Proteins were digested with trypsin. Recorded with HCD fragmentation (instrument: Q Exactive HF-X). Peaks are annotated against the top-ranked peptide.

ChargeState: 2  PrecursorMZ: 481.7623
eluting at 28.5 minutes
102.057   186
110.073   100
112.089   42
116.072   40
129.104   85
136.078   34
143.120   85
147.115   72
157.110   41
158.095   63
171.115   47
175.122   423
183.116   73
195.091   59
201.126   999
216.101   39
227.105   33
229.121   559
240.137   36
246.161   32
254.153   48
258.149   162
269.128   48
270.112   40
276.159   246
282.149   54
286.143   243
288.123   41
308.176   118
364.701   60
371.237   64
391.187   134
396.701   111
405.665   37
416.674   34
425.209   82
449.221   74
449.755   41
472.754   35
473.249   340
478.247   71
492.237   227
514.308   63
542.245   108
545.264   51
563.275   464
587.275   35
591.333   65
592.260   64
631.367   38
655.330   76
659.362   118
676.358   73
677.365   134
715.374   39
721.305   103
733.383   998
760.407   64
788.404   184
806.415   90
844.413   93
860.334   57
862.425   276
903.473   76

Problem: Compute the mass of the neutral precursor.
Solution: From (m/z − 1.00728) × 2 we get 961.510 Da.

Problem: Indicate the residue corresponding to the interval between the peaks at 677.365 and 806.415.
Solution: The residue matching the gap of 129.050 is glutamate (E), residue mass 129.043.

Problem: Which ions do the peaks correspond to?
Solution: 175.122 is y1 +R, 514.308 is y4 +PLE, 677.365 is y5 +Y, 806.415 is y6 +E, 449.221 is b3 +REY, 659.362 is b5 +PL, 788.404 is b6 +E, 157.110 is y1-18, 158.095 is y1-17, 269.128 is b2-17, 631.367 is a5, 760.407 is a6, 472.754 is prec-18(2+), 473.249 is prec-17(2+), 102.057 is imm(E), 112.089 is imm(R-17), 136.078 is imm(Y)

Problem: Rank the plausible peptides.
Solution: REYPLER (high)
Likely also present: VEGIATDEK [z=2] - 147.115 is y1, 229.121 is b2, 276.159 is y2, 286.143 is b3, 391.187 is y3, 492.237 is y4, 563.275 is y5, 676.358 is y6, 733.383 is y7, 862.425 is y8